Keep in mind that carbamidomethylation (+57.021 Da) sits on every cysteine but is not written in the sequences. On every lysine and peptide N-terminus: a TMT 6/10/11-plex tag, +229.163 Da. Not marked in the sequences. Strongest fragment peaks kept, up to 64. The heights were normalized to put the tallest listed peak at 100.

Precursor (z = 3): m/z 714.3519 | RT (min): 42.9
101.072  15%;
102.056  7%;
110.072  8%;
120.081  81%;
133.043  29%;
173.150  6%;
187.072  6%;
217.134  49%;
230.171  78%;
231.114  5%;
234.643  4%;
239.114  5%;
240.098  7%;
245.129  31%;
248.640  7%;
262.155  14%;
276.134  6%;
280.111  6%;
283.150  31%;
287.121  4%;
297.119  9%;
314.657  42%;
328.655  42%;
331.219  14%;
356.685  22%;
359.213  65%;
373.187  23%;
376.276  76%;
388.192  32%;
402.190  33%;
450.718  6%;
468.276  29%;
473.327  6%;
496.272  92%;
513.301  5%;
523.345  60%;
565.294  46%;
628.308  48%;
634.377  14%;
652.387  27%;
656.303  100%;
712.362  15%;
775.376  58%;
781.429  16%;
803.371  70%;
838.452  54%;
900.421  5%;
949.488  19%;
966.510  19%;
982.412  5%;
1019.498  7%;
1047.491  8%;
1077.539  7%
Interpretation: EHCFPFQQGEEFK
Confidence: 99%
Next best: none
Calculated mass: 2140.0454 Da; Precursor error: -5.4 ppm; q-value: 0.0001; Neutral mass: 2140.034 Da; Order not shown by the fragments: none
Peak identities: 101.072 Imm-Q, 102.056 Imm-E, 110.072 Imm-H, 120.081 Imm-F, 133.043 Imm-C(cam), 187.072 int. GE, 217.134 int. FP-CO, 230.171 whole tag, 245.129 int. FP, 248.640 b2++, 276.134 int. FQ, 328.655 b3++, 331.219 a1, 359.213 b1, 373.187 int. PFQ, 376.276 y1, 402.190 b4++, 450.718 b5++, 468.276 a2, 496.272 b2, 523.345 y2, 628.308 a3, 634.377 y3-H2O, 652.387 y3, 656.303 b3, 775.376 a4, 781.429 y4, 803.371 b4, 838.452 y5, 900.421 b5, 949.488 y6-NH3, 966.510 y6, 1019.498 a6, 1047.491 b6, 1077.539 y7-NH3

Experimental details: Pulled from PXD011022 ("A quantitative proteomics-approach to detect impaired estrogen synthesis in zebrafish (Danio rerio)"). This sample is of Danio rerio origin. Sample conditions: material: liver; time: 21 days exposure. The peptides result from digestion with trypsin. The instrument was Q Exactive.